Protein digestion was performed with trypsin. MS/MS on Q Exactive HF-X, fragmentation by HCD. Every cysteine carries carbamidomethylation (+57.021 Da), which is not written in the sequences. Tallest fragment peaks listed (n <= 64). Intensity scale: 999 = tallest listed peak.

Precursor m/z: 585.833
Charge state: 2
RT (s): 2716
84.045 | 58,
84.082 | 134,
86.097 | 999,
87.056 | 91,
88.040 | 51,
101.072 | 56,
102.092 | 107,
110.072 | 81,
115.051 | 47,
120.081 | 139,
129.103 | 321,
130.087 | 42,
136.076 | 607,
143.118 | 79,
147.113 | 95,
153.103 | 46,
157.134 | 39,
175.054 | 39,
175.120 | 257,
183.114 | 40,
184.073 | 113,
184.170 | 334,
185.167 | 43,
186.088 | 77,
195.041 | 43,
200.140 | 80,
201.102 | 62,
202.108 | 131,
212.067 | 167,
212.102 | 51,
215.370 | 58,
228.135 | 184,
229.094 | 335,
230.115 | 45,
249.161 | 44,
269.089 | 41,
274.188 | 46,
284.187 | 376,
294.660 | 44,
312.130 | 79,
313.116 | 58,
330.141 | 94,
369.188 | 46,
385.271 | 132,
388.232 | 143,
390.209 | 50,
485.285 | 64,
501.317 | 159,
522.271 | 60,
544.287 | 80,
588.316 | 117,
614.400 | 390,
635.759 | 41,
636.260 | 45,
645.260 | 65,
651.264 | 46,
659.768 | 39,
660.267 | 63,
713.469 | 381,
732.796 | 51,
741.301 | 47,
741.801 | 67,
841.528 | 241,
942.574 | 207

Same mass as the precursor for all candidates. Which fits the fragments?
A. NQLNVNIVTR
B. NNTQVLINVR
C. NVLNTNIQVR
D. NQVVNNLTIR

NNTQVLINVR, labeled B. Totals of matched b and y ions: 1 for A, 10 for B, 2 for C and 1 for D.

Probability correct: 0.99
Identified fragments: 86.097 is imm(L/I); 614.400 is y5; 713.469 is y6; 229.094 is b2; 175.120 is y1; 841.528 is y7; 942.574 is y8; 228.135 is internal-QV; 212.067 is b2-NH3; 501.317 is y4; 388.232 is y3; 330.141 is b3; 87.056 is a1; 200.140 is internal-QV-CO; 312.130 is b3-H2O; 84.045 is imm(Q-NH3); 313.116 is b3-NH3; 101.072 is imm(Q); 212.102 is internal-TQ-H2O; 274.188 is y2; 230.115 is internal-TQ